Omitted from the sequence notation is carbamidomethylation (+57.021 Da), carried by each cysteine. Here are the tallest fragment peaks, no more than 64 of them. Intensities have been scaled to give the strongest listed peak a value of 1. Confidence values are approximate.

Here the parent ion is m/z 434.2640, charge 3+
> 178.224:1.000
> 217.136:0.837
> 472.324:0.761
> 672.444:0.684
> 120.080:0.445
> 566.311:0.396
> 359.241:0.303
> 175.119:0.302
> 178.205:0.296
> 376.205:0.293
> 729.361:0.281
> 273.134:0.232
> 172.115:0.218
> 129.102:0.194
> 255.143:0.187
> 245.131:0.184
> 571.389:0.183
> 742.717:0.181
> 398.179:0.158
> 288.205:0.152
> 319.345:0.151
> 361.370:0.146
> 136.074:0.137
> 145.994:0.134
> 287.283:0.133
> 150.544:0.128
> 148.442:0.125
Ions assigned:
175.119: y1
288.205: y2
359.241: y3
472.324: y4
571.389: y5
672.444: y6
245.131: b2
217.136: a2
Sequence: MLAAK(gg)TVLAIR (firm)
Modified residues: a diglycine remnant of ubiquitin on K5 | Formula: C57H105N17O15S | Monoisotopic mass: 1299.7697 Da | Matched intensity: 41% | Bonds covered: 7 of 10 | Protein match: Nucleolar protein 58 (NOP58, Q9Y2X3) | Residues: 361-371 | Taxon: Homo sapiens | Measured neutral mass: 1299.770 Da | Order not shown by the fragments: M1-L2, A3-K5

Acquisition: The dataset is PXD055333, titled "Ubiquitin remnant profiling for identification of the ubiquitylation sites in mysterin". The sample is from Homo sapiens. The sample: strain: HEK293T; material: cells; extract: K-ε-GG ubiquitin remnant peptide enrichment. enzyme=trypsin. Instrument: Orbitrap Fusion Lumos (fragmentation by HCD).